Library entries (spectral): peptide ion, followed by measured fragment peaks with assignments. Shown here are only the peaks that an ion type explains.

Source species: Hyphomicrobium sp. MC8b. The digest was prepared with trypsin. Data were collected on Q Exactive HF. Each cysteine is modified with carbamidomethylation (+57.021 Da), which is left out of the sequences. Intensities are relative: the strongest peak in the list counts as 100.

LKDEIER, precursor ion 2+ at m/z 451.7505
mass = 84.081, h = 78, label = immonium K-NH3;
mass = 86.097, h = 67, label = immonium L/I;
mass = 175.119, h = 43, label = y1;
mass = 225.160, h = 5, label = b2-NH3;
mass = 235.119, h = 13, label = b4-NH3++;
mass = 287.136, h = 9, label = y2-NH3;
mass = 304.163, h = 3, label = y2;
mass = 358.160, h = 3, label = DEI internal;
mass = 386.694, h = 9, label = y6-NH3++;
mass = 395.207, h = 18, label = y6++;
mass = 417.247, h = 19, label = y3;
mass = 528.278, h = 9, label = y4-H2O;
mass = 546.290, h = 39, label = y4;
mass = 661.315, h = 100, label = y5;
mass = 789.410, h = 10, label = y6
Certainty: almost certain, 99%